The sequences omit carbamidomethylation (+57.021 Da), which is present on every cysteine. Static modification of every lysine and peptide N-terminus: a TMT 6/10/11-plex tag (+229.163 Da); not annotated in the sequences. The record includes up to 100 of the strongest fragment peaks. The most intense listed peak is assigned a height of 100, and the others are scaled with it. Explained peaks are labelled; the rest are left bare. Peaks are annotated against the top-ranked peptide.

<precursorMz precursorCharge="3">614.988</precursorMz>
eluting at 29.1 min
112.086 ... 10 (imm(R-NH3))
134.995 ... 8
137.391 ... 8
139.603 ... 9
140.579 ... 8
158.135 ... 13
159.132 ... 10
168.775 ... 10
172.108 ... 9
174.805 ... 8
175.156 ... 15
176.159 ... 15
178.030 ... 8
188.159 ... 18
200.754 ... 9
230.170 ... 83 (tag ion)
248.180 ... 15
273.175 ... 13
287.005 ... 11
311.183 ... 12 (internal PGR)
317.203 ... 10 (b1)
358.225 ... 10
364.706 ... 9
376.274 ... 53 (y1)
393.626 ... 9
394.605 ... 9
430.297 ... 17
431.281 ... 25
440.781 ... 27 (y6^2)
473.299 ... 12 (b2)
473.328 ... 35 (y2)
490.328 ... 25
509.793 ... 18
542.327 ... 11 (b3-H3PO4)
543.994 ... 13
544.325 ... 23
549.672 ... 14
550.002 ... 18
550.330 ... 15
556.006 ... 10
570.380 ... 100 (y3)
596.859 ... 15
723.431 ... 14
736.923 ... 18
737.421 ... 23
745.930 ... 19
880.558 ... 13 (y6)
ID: SRS[Phospho]RS[Phospho]PGRPPK
P(correct): 95%
Formula: C66[13C]8H131N23[15N]2O25P2 | Matched intensity: 43% | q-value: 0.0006 | Species: Homo sapiens | Precursor neutral mass: 1841.942 Da | Order not fixed by the main ion series: S3-S5, P6-R8

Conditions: The sample was obtained from Homo sapiens. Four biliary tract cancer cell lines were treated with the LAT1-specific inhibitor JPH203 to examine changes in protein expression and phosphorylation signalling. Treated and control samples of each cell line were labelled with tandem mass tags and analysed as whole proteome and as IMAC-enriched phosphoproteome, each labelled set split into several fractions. The sample: strain: KKU-100; material: biliary tract cancer cells; extract: IMAC phosphopeptide enrichment. Digested with trypsin. Note that the instrument was Q Exactive.